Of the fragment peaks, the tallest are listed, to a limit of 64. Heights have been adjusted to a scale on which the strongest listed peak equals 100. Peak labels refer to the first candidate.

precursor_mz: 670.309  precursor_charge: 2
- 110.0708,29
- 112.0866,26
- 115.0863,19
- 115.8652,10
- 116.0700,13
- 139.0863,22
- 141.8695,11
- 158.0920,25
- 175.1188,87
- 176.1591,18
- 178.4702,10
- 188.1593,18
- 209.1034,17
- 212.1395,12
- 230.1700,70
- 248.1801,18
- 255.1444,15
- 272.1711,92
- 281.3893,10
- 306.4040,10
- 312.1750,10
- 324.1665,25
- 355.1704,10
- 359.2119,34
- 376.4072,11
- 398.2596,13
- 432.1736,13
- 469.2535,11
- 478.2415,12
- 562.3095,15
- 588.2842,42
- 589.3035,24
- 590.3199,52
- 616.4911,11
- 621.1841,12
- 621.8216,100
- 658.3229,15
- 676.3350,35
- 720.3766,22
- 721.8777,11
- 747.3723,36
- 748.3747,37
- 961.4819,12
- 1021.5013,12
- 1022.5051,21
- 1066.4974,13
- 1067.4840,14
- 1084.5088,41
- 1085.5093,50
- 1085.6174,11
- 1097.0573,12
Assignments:
  175.1188 y1 +R
  272.1711 y2 +P
  359.2119 b1 +(+229.16)-E
  589.3035 b3 +TE
  676.3350 b4 +S
  747.3723 b5 +A
  158.0920 y1-NH3
  255.1444 y2-NH3
  658.3229 b4-H2O
  112.0866 imm. R-NH3
  230.1700 intact tag
Proposed peptide: (+229.16)-ETESAPGS(+79.97)PR (confidence 0.99)
Modified residues: a TMT 6/10/11-plex tag on the N-terminus and phosphorylation on S8
Molecular formula: C49[13C]4H88N14[15N]O23P
Monoisotopic mass: 1338.6020 Da
Cleavages seen: 6 of 9
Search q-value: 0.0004
From protein: La-related protein 1 (LARP1, Q6PKG0)
Protein positions: 514-523
Protein's organism: Homo sapiens
Observed mass: 1338.603 Da

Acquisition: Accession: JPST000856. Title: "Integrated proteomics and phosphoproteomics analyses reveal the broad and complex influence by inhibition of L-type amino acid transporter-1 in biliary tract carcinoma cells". The specimen is from Homo sapiens. Proteolysis: trypsin. The data come from Q Exactive.